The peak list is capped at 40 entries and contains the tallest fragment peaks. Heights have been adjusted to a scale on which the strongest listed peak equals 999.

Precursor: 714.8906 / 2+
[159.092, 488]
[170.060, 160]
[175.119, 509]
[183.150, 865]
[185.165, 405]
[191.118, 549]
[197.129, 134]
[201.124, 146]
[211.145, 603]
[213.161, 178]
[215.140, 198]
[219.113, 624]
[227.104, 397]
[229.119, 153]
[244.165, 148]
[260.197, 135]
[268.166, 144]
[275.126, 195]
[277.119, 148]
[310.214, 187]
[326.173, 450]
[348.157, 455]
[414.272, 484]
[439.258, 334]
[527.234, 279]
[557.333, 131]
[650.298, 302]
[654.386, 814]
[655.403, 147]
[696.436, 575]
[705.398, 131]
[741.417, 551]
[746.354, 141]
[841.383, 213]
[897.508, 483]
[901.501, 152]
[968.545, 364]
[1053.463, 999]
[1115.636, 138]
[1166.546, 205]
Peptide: AFELAGVSPPAELK - 99%
Calculated monoisotopic mass: 1427.7660 Da; Bond coverage: 8 of 13; Measured neutral mass: 1427.767 Da; Order not shown by the fragments: A1-F2, G6-V7, P10-E12, L13-K14
Fragment assignments: 191.12 (a2+) | 219.11 (b2+) | 260.20 (y2+) | 348.16 (b3+) | 557.33 (y5+) | 654.39 (y6+) | 741.42 (y7+) | 897.51 (y9+) | 968.55 (y10+)
Probable co-eluting peptide: IVPIVEPEVLPDGEHDLDR, 3+, precursor 714.71. Ions: 175.12 (y1+) | 213.16 (b2+) | 310.21 (b3+) | 841.38 (y7+) | 1053.46 (y9+) | 1166.55 (y10+)

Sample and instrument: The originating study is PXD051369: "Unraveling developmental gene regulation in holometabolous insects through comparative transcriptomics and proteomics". Species of origin: Bombyx mori. Experimental condition: material: whole animal; time: pupa, day 3 post-pupation; stage: pupa. The peptides result from digestion with trypsin. Acquisition: HCD on Orbitrap Exploris 480.